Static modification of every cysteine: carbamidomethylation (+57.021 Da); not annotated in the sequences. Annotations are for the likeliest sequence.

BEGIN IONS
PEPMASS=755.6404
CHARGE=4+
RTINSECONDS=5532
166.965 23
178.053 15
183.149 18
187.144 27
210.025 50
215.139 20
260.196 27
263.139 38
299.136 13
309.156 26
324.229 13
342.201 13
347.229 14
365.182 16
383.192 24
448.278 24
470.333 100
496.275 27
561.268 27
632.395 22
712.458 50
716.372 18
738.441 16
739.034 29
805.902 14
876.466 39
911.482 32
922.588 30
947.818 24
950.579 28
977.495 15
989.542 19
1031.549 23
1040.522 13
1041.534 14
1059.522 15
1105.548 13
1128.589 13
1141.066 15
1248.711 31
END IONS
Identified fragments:
y2 +IK 260.20
y3 +S 347.23
y4 +T 448.28
y6 +AI 632.40
y8 +DE 876.47
y9 +L 989.54
y18++ 1031.55
y20++ +GH 1128.59
b14++ 805.90
Ranked matches:
1. (+42.01)-M(+15.99)AGLGLYGHYVRPHVGTYLDEAITSIK, probability 25%
Neutral mass: 3018.532 Da

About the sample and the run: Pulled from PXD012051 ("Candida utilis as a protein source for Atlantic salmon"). Sample origin: Salmo salar. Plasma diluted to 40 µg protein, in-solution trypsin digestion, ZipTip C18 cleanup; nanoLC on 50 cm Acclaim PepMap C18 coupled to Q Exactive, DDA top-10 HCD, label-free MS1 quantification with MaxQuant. Sample conditions: material: blood plasma. Digest: trypsin. Analysis was carried out on Q Exactive.